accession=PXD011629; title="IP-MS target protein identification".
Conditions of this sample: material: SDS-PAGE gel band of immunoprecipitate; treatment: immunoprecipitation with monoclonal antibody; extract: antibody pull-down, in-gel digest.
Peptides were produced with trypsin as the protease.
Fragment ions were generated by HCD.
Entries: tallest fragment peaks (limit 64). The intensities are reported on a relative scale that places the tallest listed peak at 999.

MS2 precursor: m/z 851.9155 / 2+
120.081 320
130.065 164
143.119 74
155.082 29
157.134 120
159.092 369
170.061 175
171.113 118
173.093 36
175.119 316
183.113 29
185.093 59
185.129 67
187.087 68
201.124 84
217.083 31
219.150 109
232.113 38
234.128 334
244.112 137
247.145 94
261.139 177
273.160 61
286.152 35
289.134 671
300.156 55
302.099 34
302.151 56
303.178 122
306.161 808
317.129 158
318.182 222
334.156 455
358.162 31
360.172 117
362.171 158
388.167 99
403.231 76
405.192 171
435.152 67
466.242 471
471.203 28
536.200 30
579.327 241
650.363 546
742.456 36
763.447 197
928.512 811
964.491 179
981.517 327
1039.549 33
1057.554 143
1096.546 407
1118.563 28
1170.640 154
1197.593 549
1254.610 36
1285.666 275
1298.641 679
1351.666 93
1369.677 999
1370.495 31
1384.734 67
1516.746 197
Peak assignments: y1 (175.119); y2 (303.178); y3 (466.242); y4 (579.327); y5 (650.363); y6 (763.447); y7 (981.517); y8 (1096.546); y9 (1197.593); y10 (1298.641); y11 (1369.677); y12 (1516.746); b2 (334.156); b3 (405.192); y2-NH3 (286.152); y7-NH3 (964.491); y11-H2O (1351.666); a2 (306.161); int(AT-H2O) (155.082); int(IA-CO) (157.134); int(AT) (173.093); int(IA) (185.129); int(TD) (217.083); int(TDW[+31.9898]) (435.152); int(TTDW[+31.9898]) (536.200); imm. F (120.081); imm. W (159.092)
Ranking:
1. WFATTDW[+31.9898]IAIYQR (confidence 0.90)
Formula: C81H111N19O22
Monoisotopic mass: 1701.8151 Da
Error: +0.8 ppm
Observed mass: 1701.816 Da
Order not shown by the fragments: none